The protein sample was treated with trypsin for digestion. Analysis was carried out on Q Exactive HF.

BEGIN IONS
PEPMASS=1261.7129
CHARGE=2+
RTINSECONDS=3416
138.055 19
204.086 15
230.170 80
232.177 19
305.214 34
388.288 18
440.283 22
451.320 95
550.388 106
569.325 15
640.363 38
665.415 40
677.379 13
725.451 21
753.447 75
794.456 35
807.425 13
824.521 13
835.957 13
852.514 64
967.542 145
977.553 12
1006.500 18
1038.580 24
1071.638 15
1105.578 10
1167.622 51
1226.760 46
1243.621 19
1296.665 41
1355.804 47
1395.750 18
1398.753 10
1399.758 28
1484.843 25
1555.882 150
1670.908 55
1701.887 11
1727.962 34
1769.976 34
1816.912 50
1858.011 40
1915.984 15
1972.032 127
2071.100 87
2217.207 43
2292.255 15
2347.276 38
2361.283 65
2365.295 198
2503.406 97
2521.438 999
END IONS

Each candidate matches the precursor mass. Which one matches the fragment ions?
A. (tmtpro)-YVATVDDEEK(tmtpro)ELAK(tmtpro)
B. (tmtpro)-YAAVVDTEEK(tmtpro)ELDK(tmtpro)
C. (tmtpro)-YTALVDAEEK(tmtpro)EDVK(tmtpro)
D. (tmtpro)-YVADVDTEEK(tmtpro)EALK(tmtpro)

Chosen: C ((tmtpro)-YTALVDAEEK(tmtpro)EDVK(tmtpro)). Matched b and y ions stand at 1 for A, 1 for B, 21 for C and 1 for D.

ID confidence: 99%
Assignments: [(305.21, "tag ion"), (440.28, "a1"), (451.32, "y1"), (550.39, "y2"), (569.33, "b2"), (640.36, "b3"), (665.42, "y3"), (677.38, "int(K(tmtpro)ED)"), (725.45, "a4"), (753.45, "b4"), (794.46, "y4"), (824.52, "a5"), (835.96, "y9²⁺"), (852.51, "b5"), (967.54, "b6"), (977.55, "y12²⁺"), (1038.58, "b7"), (1167.62, "b8"), (1226.76, "y5"), (1296.67, "b9"), (1355.80, "y6"), (1484.84, "y7"), (1555.88, "y8"), (1670.91, "y9"), (1769.98, "y10"), (1858.01, "b11")]